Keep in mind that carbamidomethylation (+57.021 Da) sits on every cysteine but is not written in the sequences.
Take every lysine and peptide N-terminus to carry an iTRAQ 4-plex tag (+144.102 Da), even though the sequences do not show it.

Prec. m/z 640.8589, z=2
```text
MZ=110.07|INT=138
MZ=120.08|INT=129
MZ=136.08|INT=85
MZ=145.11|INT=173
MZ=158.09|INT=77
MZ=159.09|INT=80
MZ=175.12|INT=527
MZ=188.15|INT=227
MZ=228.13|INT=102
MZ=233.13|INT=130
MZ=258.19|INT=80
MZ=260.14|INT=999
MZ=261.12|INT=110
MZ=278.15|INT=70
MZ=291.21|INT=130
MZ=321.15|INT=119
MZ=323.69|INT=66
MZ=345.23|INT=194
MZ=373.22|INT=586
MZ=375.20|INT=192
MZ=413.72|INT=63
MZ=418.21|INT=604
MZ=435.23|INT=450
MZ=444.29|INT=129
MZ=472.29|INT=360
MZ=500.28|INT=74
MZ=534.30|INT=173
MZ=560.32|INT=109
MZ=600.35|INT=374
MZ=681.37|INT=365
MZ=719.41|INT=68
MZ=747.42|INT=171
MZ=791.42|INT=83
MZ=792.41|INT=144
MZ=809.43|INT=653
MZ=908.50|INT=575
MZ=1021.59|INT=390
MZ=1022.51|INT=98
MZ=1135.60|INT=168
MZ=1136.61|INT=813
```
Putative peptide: DIVQFVPYR (near certain)
Modifications: only the fixed ones | Molecular formula: C58[13C]3H93N14[15N]O15 | Backbone bonds with an ion: 7 of 8 | From protein: Copine-1 (Cpne1, Q8C166) | Residues: 478-486
Labelled peaks: 120.08 is immonium F | 136.08 is immonium Y | 145.11 is intact tag | 158.09 is y1-NH3+ | 175.12 is y1+ | 228.13 is int(VQ) | 233.13 is int(PY-CO) | 260.14 is b1+ | 261.12 is int(PY) | 321.15 is y2-NH3+ | 345.23 is a2+ | 373.22 is b2+ | 375.20 is int(VQF) | 418.21 is y3-NH3+ | 435.23 is y3+ | 444.29 is a3+ | 472.29 is b3+ | 534.30 is y4+ | 600.35 is b4+ | 681.37 is y5+ | 747.42 is b5+ | 792.41 is y6-NH3+ | 809.43 is y6+ | 908.50 is y7+ | 1021.59 is y8+

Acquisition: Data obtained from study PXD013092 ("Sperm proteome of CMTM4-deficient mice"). Organism(s): Mus musculus. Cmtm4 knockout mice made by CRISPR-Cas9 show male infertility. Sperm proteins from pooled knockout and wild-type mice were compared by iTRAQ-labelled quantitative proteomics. Conditions of this sample: material: sperm; itraq mix: Cmtm4 knockout and wild type. The protein sample was treated with trypsin for digestion. Which instrument? Q Exactive.